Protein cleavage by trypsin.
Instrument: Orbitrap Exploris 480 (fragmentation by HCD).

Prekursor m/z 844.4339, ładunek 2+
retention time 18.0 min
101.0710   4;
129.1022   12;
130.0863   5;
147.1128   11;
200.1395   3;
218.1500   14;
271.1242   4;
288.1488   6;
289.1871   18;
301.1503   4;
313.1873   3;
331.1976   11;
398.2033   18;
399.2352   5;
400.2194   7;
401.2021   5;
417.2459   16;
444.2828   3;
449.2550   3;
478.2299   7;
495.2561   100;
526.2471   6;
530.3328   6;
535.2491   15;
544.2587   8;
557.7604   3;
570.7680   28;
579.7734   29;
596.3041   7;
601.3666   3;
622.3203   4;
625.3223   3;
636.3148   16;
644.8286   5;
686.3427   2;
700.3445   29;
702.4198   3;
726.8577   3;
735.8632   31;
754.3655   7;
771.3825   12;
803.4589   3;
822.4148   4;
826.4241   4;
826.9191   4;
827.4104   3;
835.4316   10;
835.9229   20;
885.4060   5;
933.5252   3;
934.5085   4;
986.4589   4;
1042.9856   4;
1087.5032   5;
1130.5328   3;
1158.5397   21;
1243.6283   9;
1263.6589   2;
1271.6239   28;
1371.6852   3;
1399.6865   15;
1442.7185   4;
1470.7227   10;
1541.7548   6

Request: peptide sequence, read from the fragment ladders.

The precursor at m/z 844.4339, charge 2+, has a neutral mass of 1686.853 Da.

From a start of water plus a proton (19.018), the y ions read from the C-terminal end:
y1 147.1128: +128.0950 = K
y2 218.1500: +71.0372 = A
y3 289.1871: +71.0371 = A
y4 417.2459: +128.0588 = Q
y5 530.3328: +113.0869 = L/I
y6 601.3666: +71.0338 = A
y7 702.4198: +101.0532 = T
y8 803.4589: +101.0391 = T
y9 934.5085: +131.0496 = M
y(n) 1263.6589: +329.1504 = a stretch of undetermined residues
Subtract the last y ion from the whole peptide (MH+): 424.20 = a stretch of undetermined residues

From the N-terminus, the b series, with one proton (1.007) as its origin:
b2 288.1488: +287.1415 = tentatively M + R, or T + W, order unknown
b(n) 625.3223: +337.1735 = a stretch of undetermined residues
b(n) 754.3655: +129.0432 = E
b(n) 885.4060: +131.0405 = M
b(n) 986.4589: +101.0529 = T
b(n) 1087.5032: +101.0443 = T
b(n) 1158.5397: +71.0365 = A
b(n) 1271.6239: +113.0842 = L/I
b(n) 1399.6865: +128.0626 = Q
b(n) 1470.7227: +71.0362 = A
b(n) 1541.7548: +71.0321 = A
What remains between the final b ion and the whole peptide (MH+, less water)? 128.10 = K

Joining the ladders at b 288.1488 and y 1263.6589: 137.06 = H
Joining the ladders at b 625.3223 and y 1263.6589: 200.11 = tentatively L/I + S, or T + V, order unknown

Putting the steps together: [287.1415 Da]H[200.11 Da]EMTTALQAAK. This is not a full sequence. Read L as L or I.

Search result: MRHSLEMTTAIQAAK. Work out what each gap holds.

MR weighs 287.142, for the gap of 287.1415.
SL weighs 200.116, for the gap of 200.11.
Whole peptide: calculated 1686.855 Da, measured 1686.853.

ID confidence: very strong, 99%
Ions assigned:
- imm(Q), 101.0710
- y1-H2O, 129.1022
- y1-NH3, 130.0863
- y1, 147.1128
- y2-H2O, 200.1395
- y2, 218.1500
- b2-NH3, 271.1242
- b2, 288.1488
- y3, 289.1871
- internal-AIQ, 313.1873
- y4-H2O, 399.2352
- y4-NH3, 400.2194
- y4, 417.2459
- y5, 530.3328
- b9-H2O++, 535.2491
- b9++, 544.2587
- b10-H2O++, 570.7680
- b10++, 579.7734
- y6, 601.3666
- b5, 625.3223
- b11++, 636.3148
- b12++, 700.3445
- y7, 702.4198
- b13-H2O++, 726.8577
- b13++, 735.8632
- b6, 754.3655
- b14++, 771.3825
- y8, 803.4589
- precursor-H2O++, 835.4316
- precursor-NH3++, 835.9229
- b7, 885.4060
- y9, 934.5085
- b8, 986.4589
- b9, 1087.5032
- b10, 1158.5397
- a11, 1243.6283
- y12, 1263.6589
- b11, 1271.6239
- a12, 1371.6852
- b12, 1399.6865
- a13, 1442.7185
- b13, 1470.7227
- b14, 1541.7548